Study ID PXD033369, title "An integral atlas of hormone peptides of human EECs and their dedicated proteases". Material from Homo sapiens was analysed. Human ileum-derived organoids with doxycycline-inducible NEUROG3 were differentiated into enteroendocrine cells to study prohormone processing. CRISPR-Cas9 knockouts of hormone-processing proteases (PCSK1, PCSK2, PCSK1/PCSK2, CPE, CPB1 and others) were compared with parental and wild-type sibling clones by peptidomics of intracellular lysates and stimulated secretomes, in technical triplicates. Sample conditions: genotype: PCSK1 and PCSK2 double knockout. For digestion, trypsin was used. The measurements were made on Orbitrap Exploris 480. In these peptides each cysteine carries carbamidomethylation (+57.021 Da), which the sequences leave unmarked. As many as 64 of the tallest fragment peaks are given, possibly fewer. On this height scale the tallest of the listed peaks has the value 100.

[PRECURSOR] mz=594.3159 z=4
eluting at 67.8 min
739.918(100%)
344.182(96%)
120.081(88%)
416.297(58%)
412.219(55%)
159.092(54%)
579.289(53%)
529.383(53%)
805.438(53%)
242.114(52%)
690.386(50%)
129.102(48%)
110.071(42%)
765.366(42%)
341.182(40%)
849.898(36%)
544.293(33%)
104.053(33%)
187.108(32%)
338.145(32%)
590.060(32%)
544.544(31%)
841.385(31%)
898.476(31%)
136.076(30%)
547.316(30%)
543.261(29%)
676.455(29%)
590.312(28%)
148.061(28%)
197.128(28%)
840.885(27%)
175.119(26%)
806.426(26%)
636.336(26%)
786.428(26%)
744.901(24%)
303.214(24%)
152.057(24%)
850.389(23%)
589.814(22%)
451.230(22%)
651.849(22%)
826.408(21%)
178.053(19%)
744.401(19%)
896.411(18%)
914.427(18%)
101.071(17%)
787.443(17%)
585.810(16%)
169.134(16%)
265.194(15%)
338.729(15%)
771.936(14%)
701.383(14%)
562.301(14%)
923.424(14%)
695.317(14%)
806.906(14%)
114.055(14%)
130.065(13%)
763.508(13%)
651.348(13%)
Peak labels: 175.12 (y1 +R), 303.21 (y2 +K), 416.30 (y3 +I), 529.38 (y4 +L), 265.19 (y4²⁺), 676.46 (y5 +F), 338.73 (y5²⁺), 690.39 (y11²⁺), 739.92 (y12²⁺ +V), 805.44 (y13²⁺ +M), 898.48 (y14²⁺ +W), 544.29 (y17⁴⁺ +HLQ), 338.15 (b3 +[Acetyl]-SAH), 451.23 (b4 +L), 579.29 (b5 +Q), 765.37 (b6 +W), 896.41 (b7 +M), 849.90 (b14²⁺), 923.42 (b15²⁺ +F), 840.89 (b14-H2O²⁺), 841.39 (b14-NH3²⁺), 914.43 (b15-H2O²⁺), 589.81 (precursor-H2O⁴⁺), 590.06 (precursor-NH3⁴⁺), 101.07 (immonium Q), 104.05 (immonium M), 110.07 (immonium H), 120.08 (immonium F), 159.09 (immonium W), 544.54 (y17⁴⁺ M+1), 590.31 (precursor-NH3⁴⁺ M+1)
Peptide candidates:
#1 [Acetyl]-SAHLQWMVVRNCSSFLIKR (confidence 0.99)
Modifications: acetylation on the N-terminus | Calculated monoisotopic mass: 2373.2198 Da | Explained intensity: 56% | Bonds covered: 12 of 18 | Order not fixed by the main ion series: S1-A2, V9-S14